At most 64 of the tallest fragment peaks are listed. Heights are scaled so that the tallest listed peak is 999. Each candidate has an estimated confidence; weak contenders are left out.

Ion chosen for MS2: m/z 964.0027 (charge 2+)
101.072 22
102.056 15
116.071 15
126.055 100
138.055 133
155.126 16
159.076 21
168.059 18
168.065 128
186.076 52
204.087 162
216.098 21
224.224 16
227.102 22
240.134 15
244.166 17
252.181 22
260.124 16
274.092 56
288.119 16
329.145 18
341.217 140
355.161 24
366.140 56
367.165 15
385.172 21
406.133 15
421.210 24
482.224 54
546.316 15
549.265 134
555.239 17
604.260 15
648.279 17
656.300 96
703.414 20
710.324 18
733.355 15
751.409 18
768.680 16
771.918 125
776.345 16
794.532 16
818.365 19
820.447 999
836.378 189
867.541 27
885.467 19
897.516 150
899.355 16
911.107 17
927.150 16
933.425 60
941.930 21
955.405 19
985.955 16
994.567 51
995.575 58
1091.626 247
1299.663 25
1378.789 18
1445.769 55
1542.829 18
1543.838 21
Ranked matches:
* SAEPPPEQPPPPPPPAPPK, probability 99%
Mods: none
Intensity explained: 67%
From protein: Sine oculis-binding protein homolog (SOBP, A7XYQ1)
Protein's organism: Homo sapiens
Neutral mass: 1925.991 Da
Order taken from the database: S1-A2, P6-Q8, P13-A16, P18-K19
Fragment assignments: 101.07 [imm. Q], 102.06 [imm. E], 159.08 [b2], 227.10 [internal-EP], 244.17 [y2], 260.12 [a3], 288.12 [b3], 341.22 [y3], 355.16 [internal-PEQ], 367.17 [b4-H2O], 385.17 [b4], 421.21 [internal-EPPP], 482.22 [b5], 546.32 [y11++], 549.27 [internal-PPPEQ], 703.41 [y7], 771.92 [y15++], 818.37 [b8-H2O], 820.45 [y16++], 836.38 [b8], 897.52 [y9], 933.43 [b9], 994.57 [y10], 995.58 [y10 M+1], 1091.63 [y11], 1445.77 [y14], 1542.83 [y15], 1543.84 [y15 M+1]

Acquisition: The biological material was derived from Homo sapiens. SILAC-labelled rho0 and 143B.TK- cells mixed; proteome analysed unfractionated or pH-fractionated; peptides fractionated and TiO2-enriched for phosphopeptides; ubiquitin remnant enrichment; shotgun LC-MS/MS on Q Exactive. Recorded for this sample: material: cells; strain: 143B.TK- and its rho0 derivative (mixed); method: SILAC labelling, Q Exactive; silac mix: rho0 cells versus parental 143B.TK- cells. Proteins were cut into peptides with trypsin. Note that fragmentation was by HCD.